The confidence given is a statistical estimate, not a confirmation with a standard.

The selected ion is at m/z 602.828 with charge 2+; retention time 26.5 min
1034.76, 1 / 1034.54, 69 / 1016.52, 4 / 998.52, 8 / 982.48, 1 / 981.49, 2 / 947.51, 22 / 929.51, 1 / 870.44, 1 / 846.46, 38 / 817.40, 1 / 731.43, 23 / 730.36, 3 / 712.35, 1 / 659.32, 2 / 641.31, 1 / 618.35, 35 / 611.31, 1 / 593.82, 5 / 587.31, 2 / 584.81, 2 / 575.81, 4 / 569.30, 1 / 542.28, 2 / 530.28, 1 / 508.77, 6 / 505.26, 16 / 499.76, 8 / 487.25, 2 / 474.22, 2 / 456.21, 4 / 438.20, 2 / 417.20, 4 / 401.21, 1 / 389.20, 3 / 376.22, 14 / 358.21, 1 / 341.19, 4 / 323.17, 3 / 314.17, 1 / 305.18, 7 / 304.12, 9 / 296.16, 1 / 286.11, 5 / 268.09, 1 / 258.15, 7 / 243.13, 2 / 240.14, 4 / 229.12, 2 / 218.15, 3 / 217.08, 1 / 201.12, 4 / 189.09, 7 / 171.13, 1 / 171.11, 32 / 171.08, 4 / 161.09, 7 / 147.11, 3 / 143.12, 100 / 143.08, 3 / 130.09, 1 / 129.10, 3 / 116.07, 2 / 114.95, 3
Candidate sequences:
* GISTDILEASAK 99%
Chemical formula: C51H89N13O20; Calculated monoisotopic mass: 1203.6347 Da; Observed mass: 1203.641 Da; Order taken from the database: G1-I2
Assignments:
  147.11 y1
  218.15 y2
  305.18 y3
  376.22 y4
  505.26 y5
  618.35 y6
  731.43 y7
  846.46 y8
  947.51 y9
  1034.54 y10
  171.11 b2
  258.15 b3
  474.22 b5
  587.31 b6
  129.10 y1-H2O
  130.09 y1-NH3
  201.12 y2-NH3
  358.21 y4-H2O
  487.25 y5-H2O
  1016.52 y10-H2O
  508.77 y10-H2O(2+)
  240.14 b3-H2O
  341.19 b4-H2O
  456.21 b5-H2O
  569.30 b6-H2O
  143.12 a2
  593.82 precursor-H2O(2+)
  161.09 int(ST-CO)
  171.08 int(ST-H2O)
  189.09 int(ST)
  217.08 int(TD)
  229.12 int(DI)
  243.13 int(LE)
  286.11 int(STD-H2O)
  296.16 int(LEA-H2O)
  304.12 int(STD)
  314.17 int(LEA)
  417.20 int(ISTD)

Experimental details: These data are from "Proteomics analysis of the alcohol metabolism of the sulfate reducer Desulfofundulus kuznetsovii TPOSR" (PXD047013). The biological source of the sample is Desulfofundulus sp. TPOSR. The sample: strain: TPOSR (DSM 110707); genome: GCF_011393055.1; material: cells; treatment: methanol (20 mM) as electron donor; time: mid-exponential phase. Enzymatic digestion was performed using trypsin. The instrument in this experiment was Orbitrap Exploris 480; ions were fragmented by HCD.